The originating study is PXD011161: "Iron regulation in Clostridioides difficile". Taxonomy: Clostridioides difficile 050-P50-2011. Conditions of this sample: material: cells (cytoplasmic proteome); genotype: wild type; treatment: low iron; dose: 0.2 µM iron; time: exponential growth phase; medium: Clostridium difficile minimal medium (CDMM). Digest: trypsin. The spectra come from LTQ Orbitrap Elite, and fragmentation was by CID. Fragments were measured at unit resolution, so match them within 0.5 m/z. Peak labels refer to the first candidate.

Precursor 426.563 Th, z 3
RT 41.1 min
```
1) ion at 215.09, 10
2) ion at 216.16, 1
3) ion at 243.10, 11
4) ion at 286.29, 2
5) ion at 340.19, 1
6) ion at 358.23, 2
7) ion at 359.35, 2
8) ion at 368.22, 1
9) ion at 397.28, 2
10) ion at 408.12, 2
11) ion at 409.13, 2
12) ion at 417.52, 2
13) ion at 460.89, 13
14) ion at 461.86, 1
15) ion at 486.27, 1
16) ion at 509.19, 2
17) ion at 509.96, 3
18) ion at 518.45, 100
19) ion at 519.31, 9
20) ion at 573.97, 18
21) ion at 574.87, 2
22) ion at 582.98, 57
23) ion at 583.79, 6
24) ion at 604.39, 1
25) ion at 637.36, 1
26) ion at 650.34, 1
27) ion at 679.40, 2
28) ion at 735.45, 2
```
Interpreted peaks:
a2 215.09
b2 243.10
b3 358.23
y9++ 518.45
y10-H2O++ 573.97
y10++ 582.98
Interpretation: IEDGKFNDIVK - 99%
Bond coverage: 3 of 10 | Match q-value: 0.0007